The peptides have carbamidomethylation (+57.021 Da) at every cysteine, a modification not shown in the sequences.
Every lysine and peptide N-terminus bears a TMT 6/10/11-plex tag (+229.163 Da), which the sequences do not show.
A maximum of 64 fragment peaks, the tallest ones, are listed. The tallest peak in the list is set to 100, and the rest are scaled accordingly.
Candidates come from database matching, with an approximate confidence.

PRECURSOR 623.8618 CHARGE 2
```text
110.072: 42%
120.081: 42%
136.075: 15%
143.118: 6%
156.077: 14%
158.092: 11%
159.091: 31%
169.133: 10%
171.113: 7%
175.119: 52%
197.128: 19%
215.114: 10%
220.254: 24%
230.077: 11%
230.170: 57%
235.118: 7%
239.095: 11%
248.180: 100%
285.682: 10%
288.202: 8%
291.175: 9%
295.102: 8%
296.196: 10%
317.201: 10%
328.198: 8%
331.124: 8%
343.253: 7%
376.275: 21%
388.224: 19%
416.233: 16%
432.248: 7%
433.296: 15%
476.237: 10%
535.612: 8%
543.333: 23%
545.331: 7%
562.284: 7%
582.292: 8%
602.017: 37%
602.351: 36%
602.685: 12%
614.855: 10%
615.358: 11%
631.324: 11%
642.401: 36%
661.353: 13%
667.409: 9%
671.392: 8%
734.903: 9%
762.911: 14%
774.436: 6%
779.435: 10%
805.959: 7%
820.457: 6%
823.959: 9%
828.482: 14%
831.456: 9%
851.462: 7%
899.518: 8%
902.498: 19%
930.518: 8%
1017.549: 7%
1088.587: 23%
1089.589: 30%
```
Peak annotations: 175.119 = y1 +R; 930.518 = y9; 317.201 = b1 +S; 562.284 = b3 +MN; 661.353 = b4 +V; 774.436 = b5 +L; 831.456 = b6 +G; 902.498 = b7 +A; 158.092 = y1-NH3; 215.114 = y2-NH3; 328.198 = y3-NH3; 614.855 = prec-H2O^2+; 230.170 = intact tag; 615.358 = prec-H2O^2+ iso1
Possible sequences:
* SMNVLGAIGR 0.99
Modifications: only the fixed ones; Elemental formula: C50[13C]4H96N15[15N]O15S; Calculated mass: 1245.7066 Da; Precursor mass error: +1.9 ppm; Bond coverage: 7 of 9; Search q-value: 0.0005; Residues the ladder does not order: M2-N3, I8-G9

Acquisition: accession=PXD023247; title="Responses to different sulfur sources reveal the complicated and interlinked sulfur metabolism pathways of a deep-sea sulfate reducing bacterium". The sample was prepared from Oceanidesulfovibrio marinus. enzyme=trypsin. Which instrument and fragmentation? Q Exactive Plus and HCD.